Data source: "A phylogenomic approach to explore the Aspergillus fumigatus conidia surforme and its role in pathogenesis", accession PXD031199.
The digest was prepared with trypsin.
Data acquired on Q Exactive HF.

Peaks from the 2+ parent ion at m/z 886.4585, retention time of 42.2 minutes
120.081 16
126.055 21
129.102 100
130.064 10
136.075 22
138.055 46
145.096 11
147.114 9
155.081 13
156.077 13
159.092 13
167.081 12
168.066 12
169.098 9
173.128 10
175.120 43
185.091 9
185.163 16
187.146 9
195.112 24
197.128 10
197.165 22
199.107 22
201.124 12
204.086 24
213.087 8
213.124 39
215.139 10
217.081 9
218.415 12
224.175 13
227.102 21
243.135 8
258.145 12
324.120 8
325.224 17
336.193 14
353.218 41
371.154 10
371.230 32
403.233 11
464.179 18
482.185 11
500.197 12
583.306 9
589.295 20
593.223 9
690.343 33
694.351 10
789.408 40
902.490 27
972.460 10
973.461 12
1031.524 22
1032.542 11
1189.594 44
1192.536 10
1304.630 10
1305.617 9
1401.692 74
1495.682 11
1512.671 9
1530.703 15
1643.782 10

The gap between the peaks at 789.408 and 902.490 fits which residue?
Difference 113.082, in line with leucine or isoleucine (L/I) (residue mass 113.084).

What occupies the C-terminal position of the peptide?
R, that is, arginine.

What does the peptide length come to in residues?
The peptide is 16 residues long.

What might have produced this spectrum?
1. KIEPDGTEIVTGEVER, 99%

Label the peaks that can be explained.
175.120 (y(1)); 224.175 (b(2)-H2O); 258.145 (internal VTG); 353.218 (b(3)-H2O); 371.154 (internal PDGT); 371.230 (b(3)); 403.233 (y(3)); 500.197 (internal PDGTE); 583.306 (b(5)); 589.295 (y(5)); 690.343 (y(6)); 789.408 (y(7)); 902.490 (y(8)); 1031.524 (y(9)); 1189.594 (y(11)); 1304.630 (y(12)); 1401.692 (y(13)); 1530.703 (y(14)); 1643.782 (y(15))

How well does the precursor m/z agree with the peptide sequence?
Theoretical m/z 886.4573; mass error +1.4 ppm.

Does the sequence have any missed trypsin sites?
1, namely after K1.